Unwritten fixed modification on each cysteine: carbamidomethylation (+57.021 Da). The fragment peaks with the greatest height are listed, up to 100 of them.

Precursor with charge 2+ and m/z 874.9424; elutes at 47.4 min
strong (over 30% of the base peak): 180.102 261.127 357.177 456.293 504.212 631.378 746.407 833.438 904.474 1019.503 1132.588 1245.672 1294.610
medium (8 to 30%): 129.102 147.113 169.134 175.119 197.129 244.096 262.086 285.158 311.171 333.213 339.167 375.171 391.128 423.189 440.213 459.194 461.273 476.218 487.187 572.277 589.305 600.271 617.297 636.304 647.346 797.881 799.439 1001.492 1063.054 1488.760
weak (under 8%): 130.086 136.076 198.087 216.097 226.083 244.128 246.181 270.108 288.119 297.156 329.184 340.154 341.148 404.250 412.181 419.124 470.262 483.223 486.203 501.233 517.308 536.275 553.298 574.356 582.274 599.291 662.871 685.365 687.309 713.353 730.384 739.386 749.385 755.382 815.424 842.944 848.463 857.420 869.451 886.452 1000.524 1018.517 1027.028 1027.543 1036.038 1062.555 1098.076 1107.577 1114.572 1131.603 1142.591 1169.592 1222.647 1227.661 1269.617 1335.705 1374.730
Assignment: LM[Oxidation]NELIDASN[Deamidated]GLGASVK (prob. 99%)
Modifications: oxidation on M2 and deamidation on N10
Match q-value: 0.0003
Protein match: Small ribosomal subunit protein uS7 (rpsG, Q0RRS5)
Taxon: Frankia alni
Precursor neutral mass: 1747.870 Da
Order not fixed by the main ion series: L1-M2
Matched peaks: y1-H2O (129.102) | y1-NH3 (130.086) | y1 (147.113) | b2-CH4SO (197.129) | internal-GAS-H2O (198.087) | internal-GAS (216.097) | internal-NE-H2O (226.083) | internal-NE (244.096) | y2 (246.181) | b2 (261.127) | internal-M[Oxidation]N (262.086) | b3-CH4SO (311.171) | internal-LGAS (329.184) | y3 (333.213) | internal-NEL-H2O (339.167) | internal-NEL (357.177) | b3 (375.171) | internal-M[Oxidation]NE (391.128) | y4 (404.250) | b4-CH4SO (440.213) | y5 (461.273) | internal-NELI (470.262) | a4 (476.218) | b4-H2O (486.203) | b4-NH3 (487.187) | b4 (504.212) | b5-CH4SO (553.298) | y6 (574.356) | a5 (589.305) | b5-H2O (599.291) | b5-NH3 (600.271) | b5 (617.297) | y7 (631.378) | b6-NH3 (713.353) | b6 (730.384) | y8 (746.407) | y9-H2O (815.424) | y9 (833.438) | prec-CH4SO(2+) (842.944) | y10 (904.474) | y11-H2O (1001.492) | y11 (1019.503) | y12-H2O (1114.572) | y12 (1132.588) | y13-H2O (1227.661) | y13 (1245.672) | y15 (1488.760)

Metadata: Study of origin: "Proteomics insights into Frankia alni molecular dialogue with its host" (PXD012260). Species sampled: Frankia alni ACN14a. Sample details: strain: ACN14a. Enzyme used for proteolysis: trypsin. MS used: Q Exactive.